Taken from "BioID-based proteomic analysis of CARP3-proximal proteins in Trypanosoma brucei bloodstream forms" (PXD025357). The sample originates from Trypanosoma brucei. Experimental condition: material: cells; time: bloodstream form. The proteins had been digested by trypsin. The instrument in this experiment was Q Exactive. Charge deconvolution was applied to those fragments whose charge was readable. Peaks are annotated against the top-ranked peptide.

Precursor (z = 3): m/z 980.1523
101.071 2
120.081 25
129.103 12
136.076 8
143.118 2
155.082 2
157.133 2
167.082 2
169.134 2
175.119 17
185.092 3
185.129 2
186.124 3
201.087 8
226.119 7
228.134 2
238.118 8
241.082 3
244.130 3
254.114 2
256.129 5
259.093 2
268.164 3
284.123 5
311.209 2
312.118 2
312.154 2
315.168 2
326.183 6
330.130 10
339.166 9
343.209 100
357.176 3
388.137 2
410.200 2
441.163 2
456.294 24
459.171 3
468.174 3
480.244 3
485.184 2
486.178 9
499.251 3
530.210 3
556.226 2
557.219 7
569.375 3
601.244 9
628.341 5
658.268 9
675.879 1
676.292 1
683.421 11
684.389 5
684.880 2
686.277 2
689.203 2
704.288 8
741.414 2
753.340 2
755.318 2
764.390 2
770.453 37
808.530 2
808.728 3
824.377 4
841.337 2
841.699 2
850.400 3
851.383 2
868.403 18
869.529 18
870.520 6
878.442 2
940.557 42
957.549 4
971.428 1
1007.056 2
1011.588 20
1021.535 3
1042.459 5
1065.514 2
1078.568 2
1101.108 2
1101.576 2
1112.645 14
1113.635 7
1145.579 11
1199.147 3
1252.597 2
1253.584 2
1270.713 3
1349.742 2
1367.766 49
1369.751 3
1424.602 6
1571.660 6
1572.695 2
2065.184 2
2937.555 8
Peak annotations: no ion series assigned
Proposed sequence: none found